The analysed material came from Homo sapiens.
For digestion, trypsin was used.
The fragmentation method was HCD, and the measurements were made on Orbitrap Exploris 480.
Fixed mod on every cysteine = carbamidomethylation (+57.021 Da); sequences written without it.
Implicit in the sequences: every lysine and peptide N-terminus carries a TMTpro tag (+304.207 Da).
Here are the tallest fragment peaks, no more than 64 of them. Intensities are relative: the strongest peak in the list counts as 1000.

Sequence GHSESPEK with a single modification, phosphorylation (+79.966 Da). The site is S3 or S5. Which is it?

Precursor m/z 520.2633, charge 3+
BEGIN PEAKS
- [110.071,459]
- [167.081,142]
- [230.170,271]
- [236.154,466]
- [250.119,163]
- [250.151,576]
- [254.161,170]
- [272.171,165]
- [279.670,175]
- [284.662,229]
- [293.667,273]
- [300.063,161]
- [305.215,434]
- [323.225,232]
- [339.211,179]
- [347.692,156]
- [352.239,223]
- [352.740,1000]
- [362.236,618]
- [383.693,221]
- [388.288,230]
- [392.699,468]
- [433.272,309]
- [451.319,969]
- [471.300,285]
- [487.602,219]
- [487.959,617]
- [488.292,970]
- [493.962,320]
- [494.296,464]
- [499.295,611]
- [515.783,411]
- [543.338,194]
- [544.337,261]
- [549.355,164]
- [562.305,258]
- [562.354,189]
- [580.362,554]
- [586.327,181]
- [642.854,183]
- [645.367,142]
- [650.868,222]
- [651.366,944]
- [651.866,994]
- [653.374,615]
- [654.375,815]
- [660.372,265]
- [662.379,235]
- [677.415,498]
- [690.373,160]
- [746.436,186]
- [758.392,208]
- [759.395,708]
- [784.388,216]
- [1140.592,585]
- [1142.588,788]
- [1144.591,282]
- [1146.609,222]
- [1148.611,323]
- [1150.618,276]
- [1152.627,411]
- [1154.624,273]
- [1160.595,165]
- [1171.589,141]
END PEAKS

The site that agrees with b3^2 at 293.667 and b3 at 586.327 is S5 and not S3. Position of the modification: S5. Written out: GHSES(ph)PEK.

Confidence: 0.98
Peak identities:
immonium H	110.071
b2^2	250.151
b3-H2O^2	284.662
b3^2	293.667
tag ion	305.215
y3^2	339.211
b1	362.236
b5-H3PO4^2	392.699
y1	451.319
a2	471.300
parent-H3PO4^3	487.602
b2	499.295
y2-H2O	562.354
y2	580.362
b3	586.327
y3	677.415
y4-H3PO4	746.436
b5-H3PO4	784.388